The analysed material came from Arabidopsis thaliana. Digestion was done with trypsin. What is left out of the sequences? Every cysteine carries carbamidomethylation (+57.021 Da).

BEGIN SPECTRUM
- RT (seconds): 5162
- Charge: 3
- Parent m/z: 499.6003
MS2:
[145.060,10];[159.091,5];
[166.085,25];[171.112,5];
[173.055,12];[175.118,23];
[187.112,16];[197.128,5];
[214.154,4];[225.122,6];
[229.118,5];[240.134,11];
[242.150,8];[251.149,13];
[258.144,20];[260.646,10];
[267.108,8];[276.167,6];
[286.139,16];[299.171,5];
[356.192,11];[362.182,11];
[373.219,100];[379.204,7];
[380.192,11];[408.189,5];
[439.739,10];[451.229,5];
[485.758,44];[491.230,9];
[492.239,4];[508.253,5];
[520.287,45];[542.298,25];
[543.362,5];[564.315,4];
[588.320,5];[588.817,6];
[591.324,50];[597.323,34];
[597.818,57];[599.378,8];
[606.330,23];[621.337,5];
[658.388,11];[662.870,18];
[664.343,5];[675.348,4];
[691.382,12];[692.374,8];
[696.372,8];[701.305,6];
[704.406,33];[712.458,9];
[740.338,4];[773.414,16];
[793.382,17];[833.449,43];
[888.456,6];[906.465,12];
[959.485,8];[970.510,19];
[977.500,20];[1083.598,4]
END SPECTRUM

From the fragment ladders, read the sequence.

Precursor at m/z 499.6003 and 3+, hence neutral mass 1495.779 Da.

Starting from water plus a proton (19.018), the y series reads from the C-terminus:
y1 175.118: +156.100 = R
y2 276.167: +101.049 = T
y3 373.219: +97.052 = P
y4 520.287: +147.068 = F
y5 591.324: +71.037 = A
y6 704.406: +113.082 = L/I
y7 833.449: +129.043 = E
y8 970.510: +137.061 = H
y9 1083.598: +113.088 = L/I
MH+ - last y ion: 413.19 = residues not identified by this step

Reading from the N-terminal end, the b series starts at a proton (1.007):
b2 173.055: +172.048 = a gap consistent with D + G
b3 286.139: +113.084 = L/I
b ion 664.343: +378.204 = residues not identified by this step
b ion 793.382: +129.039 = E
b ion 906.465: +113.083 = L/I
b ion 977.500: +71.035 = A

Between the cleavages of b 286.139 and y 1083.598, by the precursor mass: 128.06 = Q

The steps fix [gap 172.048]LQLHELAFPTR, where a mass stands for residues that they leave open. Any L could be I.

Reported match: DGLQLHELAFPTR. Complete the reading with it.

172.048: DG, 172.048 by calculation
Whole peptide: calculated 1495.778 Da, measured 1495.779.

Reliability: 99%
Peak assignments: a2 (145.06) | internal GL (171.11) | b2 (173.06) | y1 (175.12) | y3++ (187.11) | internal LQ-CO (214.15) | internal LQ (242.15) | internal LH (251.15) | a3 (258.14) | y4++ (260.65) | internal HE (267.11) | y2 (276.17) | b3 (286.14) | internal GLQ (299.17) | y3-NH3 (356.19) | internal LHE-H2O (362.18) | y3 (373.22) | internal LHE (380.19) | internal HELA (451.23) | y8++ (485.76) | internal QLHE (508.25) | y4 (520.29) | y9++ (542.30) | y5 (591.32) | y10-H2O++ (597.32) | y10-NH3++ (597.82) | y10++ (606.33) | y11++ (662.87) | b6 (664.34) | y12++ (691.38) | y6 (704.41) | b7 (793.38) | y7 (833.45) | b8-H2O (888.46) | b8 (906.47) | b9-H2O (959.49) | y8 (970.51) | b9 (977.50) | y9 (1083.60)